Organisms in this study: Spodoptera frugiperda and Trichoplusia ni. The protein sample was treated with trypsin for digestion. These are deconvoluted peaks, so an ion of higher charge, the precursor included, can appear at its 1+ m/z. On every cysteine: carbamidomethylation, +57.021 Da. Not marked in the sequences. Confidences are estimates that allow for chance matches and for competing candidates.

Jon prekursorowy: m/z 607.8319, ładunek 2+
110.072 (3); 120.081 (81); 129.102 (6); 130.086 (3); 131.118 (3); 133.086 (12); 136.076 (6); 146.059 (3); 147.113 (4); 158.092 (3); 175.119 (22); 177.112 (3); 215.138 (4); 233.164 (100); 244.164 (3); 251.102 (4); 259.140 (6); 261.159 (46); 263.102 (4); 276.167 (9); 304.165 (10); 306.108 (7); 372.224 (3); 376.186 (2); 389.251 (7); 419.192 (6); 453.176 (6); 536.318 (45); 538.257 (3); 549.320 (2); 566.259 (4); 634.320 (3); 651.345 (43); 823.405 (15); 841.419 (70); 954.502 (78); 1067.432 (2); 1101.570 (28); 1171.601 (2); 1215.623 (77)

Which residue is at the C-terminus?
Arginine, written R.

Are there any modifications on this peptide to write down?
Modified: yes (oxidation to kynurenine on W4).

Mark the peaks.
  175.119 y1
  276.167 y2
  389.251 y3
  536.318 y4
  651.345 y5
  841.419 y6
  954.502 y7
  1101.570 y8
  261.159 b2
  158.092 y1-NH3
  259.140 y2-NH3
  372.224 y3-NH3
  634.320 y5-NH3
  823.405 y6-H2O
  233.164 a2
  215.138 int. LT
  263.102 int. DF
  304.165 int. IW(kyn)
  306.108 int. W(kyn)D
  376.186 int. DFL
  419.192 int. IW(kyn)D
  453.176 int. W(kyn)DF
  566.259 int. FIW(kyn)D
  120.081 imm. F

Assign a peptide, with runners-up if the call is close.
IFIW(kyn)DFLTR
Confidence in the match: 0.90

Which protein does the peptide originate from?
Retinoblastoma-binding protein 5 homolog isoform X1 (LOC118265628, A0A9R0CZ85, Spodoptera frugiperda), residues 48 to 56; number of other genes with the same peptide: 2.

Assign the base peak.
Peak m/z 233.164 -> a2: the first 2 residues (IF), charge 1+, minus CO.

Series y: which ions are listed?
y1, y2, y3, y4, y5, y6, y7 and y8.

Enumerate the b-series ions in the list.
b2.